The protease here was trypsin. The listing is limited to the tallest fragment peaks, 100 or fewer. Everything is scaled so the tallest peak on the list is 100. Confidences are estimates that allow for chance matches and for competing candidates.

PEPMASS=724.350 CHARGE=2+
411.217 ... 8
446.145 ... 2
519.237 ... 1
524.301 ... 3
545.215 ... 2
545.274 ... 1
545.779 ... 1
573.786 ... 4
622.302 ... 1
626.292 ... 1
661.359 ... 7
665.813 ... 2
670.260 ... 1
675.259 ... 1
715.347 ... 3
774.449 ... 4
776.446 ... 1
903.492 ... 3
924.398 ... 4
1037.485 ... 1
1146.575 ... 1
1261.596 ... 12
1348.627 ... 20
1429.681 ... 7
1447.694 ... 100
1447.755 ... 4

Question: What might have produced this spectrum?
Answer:
  VSDGGEELHIYTK (prob. 99%)

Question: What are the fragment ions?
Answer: 1447.694 [prec], 1348.627 [y12], 1261.596 [y11], 411.217 [y3], 661.359 [y5], 573.786 [y10(2+)], 774.449 [y6], 924.398 [b9], 715.347 [prec-18(2+)], 903.492 [y7], 524.301 [y4], 545.215 [b6], 665.813 [y12-18(2+)], 519.237 [b10(2+)], 545.779 [y9(2+) M+1], 1146.575 [y10], 1037.485 [b10], 545.274 [y9(2+)], 622.302 [y11-18(2+)]